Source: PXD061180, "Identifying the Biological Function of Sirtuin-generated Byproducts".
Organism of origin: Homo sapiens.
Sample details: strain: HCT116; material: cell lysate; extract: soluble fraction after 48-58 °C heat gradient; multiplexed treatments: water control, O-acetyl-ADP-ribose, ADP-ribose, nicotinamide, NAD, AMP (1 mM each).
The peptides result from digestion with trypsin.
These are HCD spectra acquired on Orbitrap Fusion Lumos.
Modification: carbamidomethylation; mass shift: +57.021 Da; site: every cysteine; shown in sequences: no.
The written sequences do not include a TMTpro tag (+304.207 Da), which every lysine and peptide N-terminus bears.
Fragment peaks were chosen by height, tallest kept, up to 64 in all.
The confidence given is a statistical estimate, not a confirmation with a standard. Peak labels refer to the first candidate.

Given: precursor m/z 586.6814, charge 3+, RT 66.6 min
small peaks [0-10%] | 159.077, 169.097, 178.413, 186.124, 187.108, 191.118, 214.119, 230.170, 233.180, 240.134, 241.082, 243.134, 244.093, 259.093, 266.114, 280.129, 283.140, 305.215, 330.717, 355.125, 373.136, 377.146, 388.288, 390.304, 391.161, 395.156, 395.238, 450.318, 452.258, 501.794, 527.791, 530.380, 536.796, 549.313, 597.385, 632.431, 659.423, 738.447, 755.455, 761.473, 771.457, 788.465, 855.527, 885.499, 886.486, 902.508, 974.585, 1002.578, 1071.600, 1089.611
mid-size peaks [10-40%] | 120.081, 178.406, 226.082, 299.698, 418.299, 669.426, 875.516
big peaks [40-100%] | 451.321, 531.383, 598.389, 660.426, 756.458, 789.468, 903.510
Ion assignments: 451.321 y(1) +K, 598.389 y(2) +F, 299.698 y(2)^2, 669.426 y(3) +A, 756.458 y(4) +S, 855.527 y(5) +V, 418.299 b(1) +L, 531.383 b(2) +L, 660.426 b(3) +E, 789.468 b(4) +E, 903.510 b(5) +N, 1002.578 b(6) +V, 1089.611 b(7) +S, 738.447 y(4)-H2O, 771.457 b(4)-H2O, 885.499 b(5)-H2O, 886.486 b(5)-NH3, 1071.600 b(7)-H2O, 390.304 a(1), 632.431 a(3), 761.473 a(4), 875.516 a(5), 974.585 a(6), 159.077 int. SA, 169.097 int. VS-H2O, 186.124 int. NV-CO, 187.108 int. VS, 214.119 int. NV, 226.082 int. EN-H2O, 241.082 int. EE-H2O, 243.134 int. LE, 244.093 int. EN, 259.093 int. EE, 355.125 int. EEN-H2O, 373.136 int. EEN, 120.081 F immonium, 305.215 cleaved tag
Candidate: LLEENVSAFK
Assignment confidence: 0.99
Runners-up: none close
Mods: only the fixed ones
Formula: C68[13C]14H134N14[15N]4O23
Theoretical neutral mass: 1757.0220 Da
Precursor error: +0.2 ppm
Explained intensity: 86%
Bond coverage: 9 of 9
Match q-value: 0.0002
Protein's organism: Homo sapiens